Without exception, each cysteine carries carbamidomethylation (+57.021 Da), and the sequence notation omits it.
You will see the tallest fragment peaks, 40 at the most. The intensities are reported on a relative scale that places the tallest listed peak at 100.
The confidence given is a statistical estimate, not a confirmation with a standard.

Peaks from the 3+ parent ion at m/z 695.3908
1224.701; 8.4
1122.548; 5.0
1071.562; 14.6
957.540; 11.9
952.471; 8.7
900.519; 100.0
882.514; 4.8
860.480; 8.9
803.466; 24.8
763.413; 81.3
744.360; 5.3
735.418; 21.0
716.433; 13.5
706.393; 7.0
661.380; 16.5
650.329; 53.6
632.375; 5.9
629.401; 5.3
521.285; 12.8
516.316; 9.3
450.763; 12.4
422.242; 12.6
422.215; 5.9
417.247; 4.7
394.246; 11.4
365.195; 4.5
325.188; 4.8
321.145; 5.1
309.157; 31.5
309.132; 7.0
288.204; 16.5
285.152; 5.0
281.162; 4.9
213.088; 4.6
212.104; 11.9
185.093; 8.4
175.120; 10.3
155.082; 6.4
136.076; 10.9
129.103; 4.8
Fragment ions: -
Best match: not identified
Neutral mass: 2083.151 Da

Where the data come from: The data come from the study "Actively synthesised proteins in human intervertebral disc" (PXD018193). Derived from Homo sapiens. Sample details: material: annulus fibrosus; clinical group: adolescent idiopathic scoliosis (young, non-degenerated); treatment: ex vivo explant culture with heavy arginine and lysine in hypoxia (1% oxygen); time: 7 days; medium: arginine- and lysine-free alpha-MEM with 10% dialysed FBS, Arg6 and Lys4. Protease for the digest: trypsin. Which instrument and fragmentation? Orbitrap Fusion Lumos and HCD.